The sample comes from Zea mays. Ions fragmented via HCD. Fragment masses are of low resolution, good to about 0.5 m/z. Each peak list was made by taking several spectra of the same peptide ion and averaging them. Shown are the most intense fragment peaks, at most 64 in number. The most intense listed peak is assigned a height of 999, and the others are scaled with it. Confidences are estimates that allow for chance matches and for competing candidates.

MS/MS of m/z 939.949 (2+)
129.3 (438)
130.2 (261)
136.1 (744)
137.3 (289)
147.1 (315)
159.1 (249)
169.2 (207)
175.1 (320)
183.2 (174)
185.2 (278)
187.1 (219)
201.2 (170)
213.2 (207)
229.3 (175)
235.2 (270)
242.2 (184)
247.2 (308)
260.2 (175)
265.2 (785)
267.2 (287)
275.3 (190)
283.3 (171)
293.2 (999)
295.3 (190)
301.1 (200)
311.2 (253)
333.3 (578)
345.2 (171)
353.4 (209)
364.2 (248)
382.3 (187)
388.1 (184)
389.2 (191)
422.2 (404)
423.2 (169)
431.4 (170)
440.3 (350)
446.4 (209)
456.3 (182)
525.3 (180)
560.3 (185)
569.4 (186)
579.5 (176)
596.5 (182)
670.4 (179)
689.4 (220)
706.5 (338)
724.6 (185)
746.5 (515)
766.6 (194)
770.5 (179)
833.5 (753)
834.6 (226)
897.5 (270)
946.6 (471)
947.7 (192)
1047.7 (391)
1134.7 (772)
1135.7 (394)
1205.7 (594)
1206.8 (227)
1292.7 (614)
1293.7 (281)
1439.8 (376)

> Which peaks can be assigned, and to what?
mz,ion
147.1,y1 +K
333.3,y2 +W
446.4,y3 +I
689.4,y5 +NE
746.5,y6 +G
833.5,y7 +S
946.6,y8 +L
1047.7,y9 +T
1134.7,y10 +S
1205.7,y11 +A
1292.7,y12 +S
1439.8,y13 +F
293.2,b2 +EY
440.3,b3 +F
275.3,b2-H2O
422.2,b3-H2O
569.4,b4-H2O
265.2,a2
136.1,imm Y
159.1,imm W
834.6,y7+i
947.7,y8+i
1135.7,y10+i
1206.8,y11+i
1293.7,y12+i

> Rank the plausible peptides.
EYFFSASTLSGNEIWK
Conf.: near certain, 99%

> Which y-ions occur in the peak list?
y1, y2, y3, y5, y6, y7, y8, y9, y10, y11, y12 and y13.

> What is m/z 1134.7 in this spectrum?
The peak at m/z 1134.7 is assigned to y10, which represents the last 10 residues (STLSGNEIWK), charge 1+.